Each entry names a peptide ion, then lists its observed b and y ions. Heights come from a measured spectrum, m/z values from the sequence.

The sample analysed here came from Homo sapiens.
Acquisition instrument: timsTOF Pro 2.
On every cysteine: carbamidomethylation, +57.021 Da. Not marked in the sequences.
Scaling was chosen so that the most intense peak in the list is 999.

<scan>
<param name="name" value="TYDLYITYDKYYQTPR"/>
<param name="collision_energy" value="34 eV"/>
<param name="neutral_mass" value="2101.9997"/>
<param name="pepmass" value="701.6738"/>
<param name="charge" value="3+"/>
<mz>265.118 272.172 373.219 380.145 478.253 493.229 501.278 535.767 617.299 656.293 664.341 667.822 724.364 769.377 805.896 827.405 862.438 919.952 955.500 1070.526 1233.590 1334.638 1447.722</mz>
<int>575 273 94 999 792 565 565 990 565 603 509 462 500 801 829 254 471 905 104 273 302 94 104</int>
<assignment>"b2+" "y2+" "y3+" "b3+" "y7++" "b4+" "y4+" "y8++" "y9++" "b5+" "y5+" "y10++" "y11++" "b6+" "y12++" "y6+" "y13++" "y14++" "y7+" "y8+" "y9+" "y10+" "y11+"</assignment>
</scan>

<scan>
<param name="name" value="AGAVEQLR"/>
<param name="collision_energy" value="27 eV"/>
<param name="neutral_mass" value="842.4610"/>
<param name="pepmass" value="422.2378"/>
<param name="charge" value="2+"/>
<mz>288.203 416.262 545.304 644.373 715.410 772.431</mz>
<int>258 491 999 475 320 96</int>
<assignment>"y2+" "y3+" "y4+" "y5+" "y6+" "y7+"</assignment>
</scan>

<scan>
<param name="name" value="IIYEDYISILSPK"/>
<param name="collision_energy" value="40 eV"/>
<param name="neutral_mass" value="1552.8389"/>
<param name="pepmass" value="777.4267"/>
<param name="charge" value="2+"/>
<mz>244.166 331.198 390.239 444.282 644.398 757.482 797.372 997.488 1035.572 1164.615 1327.678 1440.762</mz>
<int>999 490 685 470 803 783 764 490 255 196 979 529</int>
<assignment>"y2+" "y3+" "b3+" "y4+" "y6+" "y7+" "b6+" "b8+" "y9+" "y10+" "y11+" "y12+"</assignment>
</scan>

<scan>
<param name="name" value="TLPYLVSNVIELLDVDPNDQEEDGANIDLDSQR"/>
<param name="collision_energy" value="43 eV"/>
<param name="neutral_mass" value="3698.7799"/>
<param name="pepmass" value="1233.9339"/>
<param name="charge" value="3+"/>
<mz>390.210 475.255 505.237 588.339 618.321 687.408 733.348 846.432 958.417 960.474 1015.930 1031.512 1100.635 1122.978 1179.520 1229.678 1236.062 1342.762 1357.125 1570.873 1669.941</mz>
<int>777 311 389 477 455 633 821 311 999 266 777 289 222 544 577 511 366 400 233 111 122</int>
<assignment>"y3+" "b4+" "y4+" "b5+" "y5+" "b6+" "y6+" "y7+" "y17++" "y8+" "y18++" "y9+" "b10+" "y20++" "y21++" "b11+" "y22++" "b12+" "y24++" "b14+" "b15+"</assignment>
</scan>

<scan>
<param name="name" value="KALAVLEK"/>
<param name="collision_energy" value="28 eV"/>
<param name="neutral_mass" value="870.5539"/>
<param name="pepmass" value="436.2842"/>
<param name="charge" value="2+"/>
<mz>276.155 389.239 483.329 488.308 559.345 743.466</mz>
<int>999 125 787 350 387 612</int>
<assignment>"y2+" "y3+" "b5+" "y4+" "y5+" "y7+"</assignment>
</scan>

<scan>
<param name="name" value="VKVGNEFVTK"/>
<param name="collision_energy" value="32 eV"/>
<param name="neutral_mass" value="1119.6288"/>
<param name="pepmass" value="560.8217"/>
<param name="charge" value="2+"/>
<mz>228.171 248.160 327.239 347.229 494.297 623.340 627.346 737.383 774.414 794.404 873.483 893.473 1021.568</mz>
<int>298 371 289 384 628 389 307 271 348 692 50 999 185</int>
<assignment>"b2+" "y2+" "b3+" "y3+" "y4+" "y5+" "b6+" "y6+" "b7+" "y7+" "b8+" "y8+" "y9+"</assignment>
</scan>

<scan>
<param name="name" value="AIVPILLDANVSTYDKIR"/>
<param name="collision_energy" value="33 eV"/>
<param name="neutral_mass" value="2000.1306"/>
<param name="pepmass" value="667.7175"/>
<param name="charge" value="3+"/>
<mz>531.325 548.293 583.812 754.409 810.951 859.478 882.468 981.536 1166.616 1394.727</mz>
<int>352 718 689 239 141 141 155 436 324 999</int>
<assignment>"y4+" "y9++" "y10++" "y13++" "y14++" "y15++" "y7+" "y8+" "y10+" "y12+"</assignment>
</scan>

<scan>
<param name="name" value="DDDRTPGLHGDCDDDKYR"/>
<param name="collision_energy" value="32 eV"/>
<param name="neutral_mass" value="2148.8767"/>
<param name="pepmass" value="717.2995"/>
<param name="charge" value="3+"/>
<mz>466.277 486.198 502.189 504.231 532.741 572.222 581.304 590.255 640.752 696.331 700.290 725.804 727.784 757.311 774.331 785.297 811.358 842.811 870.395 960.419 971.389 988.390 1007.454 1086.416 1143.437</mz>
<int>509 310 460 460 370 539 240 110 999 500 519 470 290 310 330 440 320 230 460 799 200 110 320 100 440</int>
<assignment>"y3+" "y7++" "b4+" "b9++" "b10++" "y9++" "y4+" "b11++" "y10++" "y5+" "b6+" "y12++" "b13++" "b7+" "y13++" "b14++" "y6+" "b15++" "b8+" "y16++" "y7+" "b17++" "b9+" "y8+" "y9+"</assignment>
</scan>

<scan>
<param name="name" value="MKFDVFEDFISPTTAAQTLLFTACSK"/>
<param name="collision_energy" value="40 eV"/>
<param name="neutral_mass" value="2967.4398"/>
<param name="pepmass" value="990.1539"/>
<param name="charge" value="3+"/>
<mz>260.143 394.175 407.211 465.213 506.726 520.776 522.238 566.260 580.260 584.805 620.324 621.307 636.802 655.842 680.318 706.366 713.329 728.844 768.375 779.368 805.416 826.413 829.892 848.932 865.411 897.417 900.929 905.474 939.497 964.959 979.009 1012.444 1015.482 1036.522 1040.545 1072.024 1128.567 1159.513 1168.603 1202.101 1239.640 1252.625 1272.597 1310.677 1359.629 1411.725 1557.729 1609.825 1658.777 1696.857</mz>
<int>129 593 197 876 191 138 31 999 135 304 74 157 184 80 240 83 759 320 218 138 267 744 31 194 188 114 95 145 526 252 31 301 270 105 744 34 160 141 326 188 249 74 209 154 277 123 40 108 65 31</int>
<assignment>"b2+" "y3+" "b3+" "y4+" "b8++" "y9++" "b4+" "y5+" "b9++" "y10++" "y11++" "b5+" "b10++" "y12++" "b11++" "y13++" "y6+" "b12++" "b6+" "b13++" "y15++" "y7+" "b14++" "y16++" "b15++" "b7+" "b16++" "y17++" "y8+" "b17++" "y18++" "b8+" "b18++" "y19++" "y9+" "b19++" "b20++" "b9+" "y10+" "b21++" "y11+" "b22++" "b10+" "y12+" "b11+" "y13+" "b13+" "y15+" "b14+" "y16+"</assignment>
</scan>